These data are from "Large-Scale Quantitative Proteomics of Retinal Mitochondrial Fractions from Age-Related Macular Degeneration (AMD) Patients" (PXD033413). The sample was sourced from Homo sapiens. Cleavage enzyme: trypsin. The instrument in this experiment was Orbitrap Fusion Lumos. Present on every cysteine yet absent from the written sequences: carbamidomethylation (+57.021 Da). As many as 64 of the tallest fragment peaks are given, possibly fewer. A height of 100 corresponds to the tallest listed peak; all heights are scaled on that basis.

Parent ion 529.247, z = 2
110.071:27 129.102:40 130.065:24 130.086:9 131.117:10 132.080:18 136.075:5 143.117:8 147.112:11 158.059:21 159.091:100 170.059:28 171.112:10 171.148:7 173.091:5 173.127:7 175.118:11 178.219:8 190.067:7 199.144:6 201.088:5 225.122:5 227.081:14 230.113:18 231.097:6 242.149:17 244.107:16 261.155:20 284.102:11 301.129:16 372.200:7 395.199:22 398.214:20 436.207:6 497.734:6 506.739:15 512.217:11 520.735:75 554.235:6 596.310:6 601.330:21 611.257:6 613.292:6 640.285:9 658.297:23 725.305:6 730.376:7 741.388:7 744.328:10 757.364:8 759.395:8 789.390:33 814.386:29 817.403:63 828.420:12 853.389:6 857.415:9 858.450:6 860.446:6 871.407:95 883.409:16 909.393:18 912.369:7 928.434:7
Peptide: WGGVEMHNK (very high)
PTMs: none | Theoretical neutral mass: 1056.4811 Da | Protein match: Hexokinase-2 (HK2, P52789) | Protein positions: 550-558 | Protein's organism: Homo sapiens
Marked peaks:
110.071 27 imm H
129.102 40 y1-H2O
130.065 24 unassigned
130.086 9 y1-NH3
131.117 10 unassigned
132.080 18 unassigned
136.075 5 unassigned
143.117 8 unassigned
147.112 11 y1
158.059 21 unassigned
159.091 100 imm W
170.059 28 unassigned
171.112 10 unassigned
171.148 7 unassigned
173.091 5 unassigned
173.127 7 unassigned
175.118 11 unassigned
178.219 8 unassigned
190.067 7 unassigned
199.144 6 unassigned
201.088 5 unassigned
225.122 5 unassigned
227.081 14 unassigned
230.113 18 unassigned
231.097 6 unassigned
242.149 17 unassigned
244.107 16 b2
261.155 20 y2
284.102 11 unassigned
301.129 16 b3
372.200 7 unassigned
395.199 22 unassigned
398.214 20 y3
436.207 6 y8^2
497.734 6 unassigned
506.739 15 unassigned
512.217 11 unassigned
520.735 75 parent-NH3^2
554.235 6 unassigned
596.310 6 unassigned
601.330 21 unassigned
611.257 6 unassigned
613.292 6 unassigned
640.285 9 y5-H2O
658.297 23 y5
725.305 6 unassigned
730.376 7 unassigned
741.388 7 unassigned
744.328 10 unassigned
757.364 8 y6
759.395 8 unassigned
789.390 33 unassigned
814.386 29 y7
817.403 63 unassigned
828.420 12 unassigned
853.389 6 y8-H2O
857.415 9 unassigned
858.450 6 unassigned
860.446 6 unassigned
871.407 95 y8
883.409 16 unassigned
909.393 18 unassigned
912.369 7 unassigned
928.434 7 unassigned